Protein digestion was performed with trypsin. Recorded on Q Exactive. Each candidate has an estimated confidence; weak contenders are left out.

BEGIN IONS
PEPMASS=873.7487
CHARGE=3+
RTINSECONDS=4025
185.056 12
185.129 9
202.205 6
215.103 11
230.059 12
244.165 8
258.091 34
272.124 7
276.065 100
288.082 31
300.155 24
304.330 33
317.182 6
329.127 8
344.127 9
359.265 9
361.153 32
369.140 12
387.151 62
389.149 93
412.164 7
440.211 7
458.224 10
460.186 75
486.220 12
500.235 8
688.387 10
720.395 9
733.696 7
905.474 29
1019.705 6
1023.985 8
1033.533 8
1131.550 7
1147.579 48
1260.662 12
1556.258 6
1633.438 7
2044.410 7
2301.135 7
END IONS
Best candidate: C(+57.02)DIALPC(+57.02)ATQNEVSKEDAEELVK 0.90
Mods: carbamidomethylation on C1 and carbamidomethylation on C7; Theoretical neutral mass: 2618.2204 Da; Precursor error: +1.5 ppm; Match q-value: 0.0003; Observed mass: 2618.224 Da; Stretches of unproven order: C1-D2, P6-V13, S14-D17, A18-E20, L21-K23
Marked peaks: 185.129 [internal-IA]; 258.091 [internal-PC(+57.02)]; 276.065 [b2]; 300.155 [internal-DIA]; 329.127 [internal-PC(+57.02)A]; 359.265 [y3]; 361.153 [a3]; 389.149 [b3]; 460.186 [b4]; 688.387 [y6]; 1023.985 [y18++]; 1147.579 [y10]